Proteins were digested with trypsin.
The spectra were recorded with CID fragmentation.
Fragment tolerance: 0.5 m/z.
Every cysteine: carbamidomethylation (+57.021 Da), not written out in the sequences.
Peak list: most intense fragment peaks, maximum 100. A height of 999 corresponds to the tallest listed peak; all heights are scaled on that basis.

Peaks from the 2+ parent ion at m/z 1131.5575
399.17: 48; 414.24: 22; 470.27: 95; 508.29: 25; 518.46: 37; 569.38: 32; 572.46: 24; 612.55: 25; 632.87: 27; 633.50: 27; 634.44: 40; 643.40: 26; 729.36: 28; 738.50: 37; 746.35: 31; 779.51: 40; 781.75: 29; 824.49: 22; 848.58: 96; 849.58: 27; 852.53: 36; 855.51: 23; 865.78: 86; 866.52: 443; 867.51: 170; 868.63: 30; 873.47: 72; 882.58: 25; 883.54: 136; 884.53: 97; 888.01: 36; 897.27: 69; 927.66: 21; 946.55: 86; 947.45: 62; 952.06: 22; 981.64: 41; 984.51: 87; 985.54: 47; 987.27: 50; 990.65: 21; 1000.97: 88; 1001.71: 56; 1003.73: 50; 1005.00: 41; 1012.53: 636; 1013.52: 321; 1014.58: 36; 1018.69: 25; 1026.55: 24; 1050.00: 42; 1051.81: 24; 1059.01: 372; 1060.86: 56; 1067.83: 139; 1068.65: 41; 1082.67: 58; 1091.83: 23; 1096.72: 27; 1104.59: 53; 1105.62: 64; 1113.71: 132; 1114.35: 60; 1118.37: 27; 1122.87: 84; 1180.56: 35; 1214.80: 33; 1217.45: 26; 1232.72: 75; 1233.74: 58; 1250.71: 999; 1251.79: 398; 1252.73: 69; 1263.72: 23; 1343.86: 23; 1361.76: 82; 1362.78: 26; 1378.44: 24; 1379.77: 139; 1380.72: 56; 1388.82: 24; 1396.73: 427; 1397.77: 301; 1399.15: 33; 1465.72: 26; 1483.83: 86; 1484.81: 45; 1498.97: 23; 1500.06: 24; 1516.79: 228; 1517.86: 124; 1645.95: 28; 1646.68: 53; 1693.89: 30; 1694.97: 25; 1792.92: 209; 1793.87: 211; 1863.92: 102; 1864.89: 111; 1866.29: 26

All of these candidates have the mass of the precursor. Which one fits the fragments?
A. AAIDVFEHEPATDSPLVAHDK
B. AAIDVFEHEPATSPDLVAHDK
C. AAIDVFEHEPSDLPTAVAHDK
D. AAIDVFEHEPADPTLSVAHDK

The peptide is AAIDVFEHEPATDSPLVAHDK (A). Matches among the b and y ions: 25 for A, 22 for B, 18 for C and 20 for D.

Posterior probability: 0.99
What each peak is: y3 (399.17), y4 or b5 (470.27), y5 (569.38), b7 (746.35), y7 (779.51), y8-H2O (848.58), a8 (855.51), y8 (866.52), y8 isotope (867.51), b8 (883.54), b8 isotope (884.53), y17²⁺ (946.55), y9 (981.64), a9 (984.51), b19²⁺ (1000.97), b9 (1012.53), b9 isotope (1013.52), y10 (1082.67), precursor-H2O²⁺ (1122.87), b11 (1180.56), y12-H2O (1232.72), y12 (1250.71), y12 isotope (1251.79), b12-H2O (1263.72), y13-H2O (1361.76), y13 (1379.77), y13 isotope (1380.72), b13 (1396.73), b13 isotope (1397.77), b14-H2O (1465.72), b14 (1483.83), b14 isotope (1484.81), y14 (1516.79), y14 isotope (1517.86), y15 (1645.95), b16 (1693.89), b16 isotope (1694.97), y16 or b17 (1792.92), b18 (1863.92), b18 isotope (1864.89)